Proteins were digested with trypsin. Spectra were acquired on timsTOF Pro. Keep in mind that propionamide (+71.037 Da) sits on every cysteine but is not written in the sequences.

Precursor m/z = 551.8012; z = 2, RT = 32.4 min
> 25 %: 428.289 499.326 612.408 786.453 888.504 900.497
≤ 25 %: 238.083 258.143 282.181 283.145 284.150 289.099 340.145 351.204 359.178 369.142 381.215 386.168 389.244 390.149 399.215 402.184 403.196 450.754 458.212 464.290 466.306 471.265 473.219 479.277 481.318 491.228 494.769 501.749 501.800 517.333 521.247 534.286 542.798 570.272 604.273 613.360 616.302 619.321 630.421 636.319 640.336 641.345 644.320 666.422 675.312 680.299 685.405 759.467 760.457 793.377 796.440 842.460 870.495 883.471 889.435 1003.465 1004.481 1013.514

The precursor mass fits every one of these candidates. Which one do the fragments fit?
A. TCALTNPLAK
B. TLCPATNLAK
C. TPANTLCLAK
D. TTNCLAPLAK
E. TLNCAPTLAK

TTNCLAPLAK, option D. b and y ions that find a matching peak: 2 for A, 0 for B, 0 for C, 8 for D and 0 for E.

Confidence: near certain, 99%
Ion assignments: {"internal-LAP": 282.181, "internal-NC": 289.099, "y4": 428.289, "y8²⁺": 450.754, "internal-NCLA": 473.219, "y5": 499.326, "precursor-H2O²⁺": 542.798, "b5": 604.273, "y6": 612.408, "b6": 675.312, "y7": 786.453, "y8-NH3": 883.471, "y8": 900.497}